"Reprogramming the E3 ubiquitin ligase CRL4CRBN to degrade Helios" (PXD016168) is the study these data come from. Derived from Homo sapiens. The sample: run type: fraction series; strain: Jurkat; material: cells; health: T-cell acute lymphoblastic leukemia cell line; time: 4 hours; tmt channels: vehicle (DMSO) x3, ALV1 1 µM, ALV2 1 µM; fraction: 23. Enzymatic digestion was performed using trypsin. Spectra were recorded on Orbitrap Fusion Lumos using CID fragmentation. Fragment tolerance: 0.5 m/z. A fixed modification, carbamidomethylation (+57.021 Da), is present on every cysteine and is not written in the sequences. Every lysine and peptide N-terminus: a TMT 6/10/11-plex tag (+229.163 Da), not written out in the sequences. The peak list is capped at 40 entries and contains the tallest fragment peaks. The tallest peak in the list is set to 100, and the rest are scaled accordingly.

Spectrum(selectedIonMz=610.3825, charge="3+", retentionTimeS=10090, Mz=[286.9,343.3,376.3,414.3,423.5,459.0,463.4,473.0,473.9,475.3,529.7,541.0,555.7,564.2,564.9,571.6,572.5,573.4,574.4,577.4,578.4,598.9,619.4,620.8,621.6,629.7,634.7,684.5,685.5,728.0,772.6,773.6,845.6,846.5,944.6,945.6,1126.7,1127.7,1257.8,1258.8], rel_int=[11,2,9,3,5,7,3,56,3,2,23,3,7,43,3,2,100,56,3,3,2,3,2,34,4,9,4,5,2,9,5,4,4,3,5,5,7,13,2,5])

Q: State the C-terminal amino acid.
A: Lysine (K).

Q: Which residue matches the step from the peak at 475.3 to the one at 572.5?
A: gap=97.2; residue=proline (P); residue mass=97.1

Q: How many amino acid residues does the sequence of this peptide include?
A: It contains 13 residues.

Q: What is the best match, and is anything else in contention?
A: AIYGPNVISIPVK
Conf.: 99%

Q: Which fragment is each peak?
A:
| m/z | ion |
|---|---|
| 286.9 | y3++ |
| 343.3 | y4++ |
| 376.3 | y1+ |
| 423.5 | b6++ |
| 473.0 | b7++ |
| 475.3 | y2+ |
| 529.7 | b8++ |
| 541.0 | y8-H2O++ |
| 564.2 | b9-H2O++ |
| 572.5 | y3+ |
| 577.4 | b3+ |
| 620.8 | b10-H2O++ |
| 629.7 | b10++ |
| 772.6 | y5+ |
| 845.6 | b6+ |
| 944.6 | b7+ |
| 1126.7 | b9-H2O+ |
| 1127.7 | b9-NH3+ |
| 1257.8 | b10+ |

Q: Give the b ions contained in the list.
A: b3, b6, b7, b8 and b10.

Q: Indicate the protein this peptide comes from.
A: Polyamine-transporting ATPase 13A2 (ATP13A2, Q9NQ11), residues 214 to 226.